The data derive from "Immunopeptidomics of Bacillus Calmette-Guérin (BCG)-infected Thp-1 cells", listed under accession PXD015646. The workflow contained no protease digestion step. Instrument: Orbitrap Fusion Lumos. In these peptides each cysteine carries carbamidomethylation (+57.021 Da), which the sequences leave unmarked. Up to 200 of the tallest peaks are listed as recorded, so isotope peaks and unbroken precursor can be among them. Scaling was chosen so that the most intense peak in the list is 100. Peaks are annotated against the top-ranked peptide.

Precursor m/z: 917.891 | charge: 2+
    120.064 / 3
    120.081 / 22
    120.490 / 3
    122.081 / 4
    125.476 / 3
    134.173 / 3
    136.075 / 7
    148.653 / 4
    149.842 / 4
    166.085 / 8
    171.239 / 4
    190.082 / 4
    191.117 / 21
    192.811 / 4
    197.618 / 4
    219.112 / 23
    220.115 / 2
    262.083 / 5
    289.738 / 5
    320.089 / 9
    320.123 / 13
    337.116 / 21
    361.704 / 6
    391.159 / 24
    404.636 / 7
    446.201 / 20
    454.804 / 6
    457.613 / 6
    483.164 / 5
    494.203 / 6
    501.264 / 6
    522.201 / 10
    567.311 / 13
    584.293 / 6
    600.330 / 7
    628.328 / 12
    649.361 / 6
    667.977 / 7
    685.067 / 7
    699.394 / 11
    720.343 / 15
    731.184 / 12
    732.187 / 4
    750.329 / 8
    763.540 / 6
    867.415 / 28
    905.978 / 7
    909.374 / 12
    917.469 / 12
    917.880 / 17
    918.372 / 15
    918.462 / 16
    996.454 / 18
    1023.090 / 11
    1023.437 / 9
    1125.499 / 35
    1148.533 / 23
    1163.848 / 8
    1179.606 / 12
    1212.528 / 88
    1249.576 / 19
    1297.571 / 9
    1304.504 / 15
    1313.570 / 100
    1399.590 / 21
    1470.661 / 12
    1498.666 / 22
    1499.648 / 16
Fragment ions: 190.082 [y(2) +NG]; 337.116 [y(3) +M[Oxidation]]; 720.343 [y(6) +RQV]; 867.415 [y(7) +F]; 996.454 [y(8) +E]; 1125.499 [y(9) +E]; 1212.528 [y(10) +S]; 1313.570 [y(11) +T]; 219.112 [b(2) +AF]; 391.159 [b(4) +GD]; 522.201 [b(5) +M]; 1399.590 [b(12)]; 1498.666 [b(13) +V]; 320.089 [y(3)-NH3]; 1148.533 [y(10)-CH4SO]; 1249.576 [y(11)-CH4SO]; 191.117 [a(2)]; 494.203 [a(5)]; 1470.661 [a(13)]; 909.374 [prec-NH3^2+]; 262.083 [int. M[Oxidation]N]; 320.123 [int. FGD]; 120.081 [F immonium]; 220.115 [b(2) iso1]
Sequence: AFGDMTSEEFRQVM[Oxidation]NG
Certainty: high, 99%
Modified residues: oxidation on M14
Elemental formula: C76H115N21O28S2
Monoisotopic mass: 1833.7662 Da
Explained intensity: 60%
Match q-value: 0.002
Protein: Procathepsin L (CTSL, P07711)
Location: 79-94
Observed mass: 1833.767 Da
Stretches of unproven order: A1-F2, G3-D4, R11-Q12, N15-G16